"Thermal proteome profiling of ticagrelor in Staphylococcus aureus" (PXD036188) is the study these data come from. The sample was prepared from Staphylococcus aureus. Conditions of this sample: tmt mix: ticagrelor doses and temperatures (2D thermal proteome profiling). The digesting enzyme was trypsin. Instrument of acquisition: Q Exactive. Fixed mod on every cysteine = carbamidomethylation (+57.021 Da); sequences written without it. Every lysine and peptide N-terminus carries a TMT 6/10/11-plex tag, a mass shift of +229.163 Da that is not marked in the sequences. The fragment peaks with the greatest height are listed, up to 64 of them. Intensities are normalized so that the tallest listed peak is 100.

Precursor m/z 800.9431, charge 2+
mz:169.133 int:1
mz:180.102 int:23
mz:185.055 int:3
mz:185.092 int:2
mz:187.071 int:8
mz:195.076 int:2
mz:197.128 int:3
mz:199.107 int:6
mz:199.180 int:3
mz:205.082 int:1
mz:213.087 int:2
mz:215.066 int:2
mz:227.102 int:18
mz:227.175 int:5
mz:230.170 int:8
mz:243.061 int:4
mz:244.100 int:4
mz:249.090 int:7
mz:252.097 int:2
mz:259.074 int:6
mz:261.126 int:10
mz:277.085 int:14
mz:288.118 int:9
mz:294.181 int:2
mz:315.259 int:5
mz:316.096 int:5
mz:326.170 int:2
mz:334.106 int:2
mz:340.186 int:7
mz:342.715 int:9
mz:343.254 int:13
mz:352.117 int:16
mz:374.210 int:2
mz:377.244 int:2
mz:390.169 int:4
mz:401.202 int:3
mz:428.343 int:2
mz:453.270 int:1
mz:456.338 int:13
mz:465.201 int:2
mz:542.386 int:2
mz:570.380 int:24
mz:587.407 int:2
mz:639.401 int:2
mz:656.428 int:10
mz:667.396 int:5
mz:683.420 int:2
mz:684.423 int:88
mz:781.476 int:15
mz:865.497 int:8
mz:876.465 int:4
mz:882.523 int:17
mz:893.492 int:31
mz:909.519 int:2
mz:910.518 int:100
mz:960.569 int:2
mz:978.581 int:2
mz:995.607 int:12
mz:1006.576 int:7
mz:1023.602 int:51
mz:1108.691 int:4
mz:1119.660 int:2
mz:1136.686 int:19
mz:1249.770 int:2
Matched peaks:
  205.082 y2 +EG
  352.117 y3 +M[+15.9949]
  465.201 y4 +L
  343.254 b1 +L
  456.338 b2 +L
  570.380 b3 +N
  684.423 b4 +N
  781.476 b5 +P
  910.518 b6 +E
  1023.602 b7 +L
  1136.686 b8 +L
  1249.770 b9 +L
  187.071 y2-H2O
  288.118 y3-CH4SO
  334.106 y3-H2O
  401.202 y4-CH4SO
  667.396 b4-NH3
  893.492 b6-NH3
  1006.576 b7-NH3
  1119.660 b8-NH3
  315.259 a1
  428.343 a2
  542.386 a3
  656.428 a4
  882.523 a6
  995.607 a7
  1108.691 a8
  199.107 internal-PE-CO
  199.180 internal-LL-CO
  227.102 internal-PE
  227.175 internal-LL
  249.090 internal-M[+15.9949]E-CO
  259.074 internal-M[+15.9949]E-H2O
  261.126 internal-LM[+15.9949]
  277.085 internal-M[+15.9949]E
  340.186 internal-PEL
  374.210 internal-LLM[+15.9949]
  390.169 internal-LM[+15.9949]E
  453.270 internal-PELL
  230.170 intact tag
Peptide call: LLNNPELLLM[+15.9949]EG (99%)
PTMs: oxidation on M10 | Calculated monoisotopic mass: 1599.8745 Da | Precursor mass error: -1.8 ppm | Intensity explained: 86% | Bond coverage: 10 of 11 | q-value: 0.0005 | Measured neutral mass: 1599.872 Da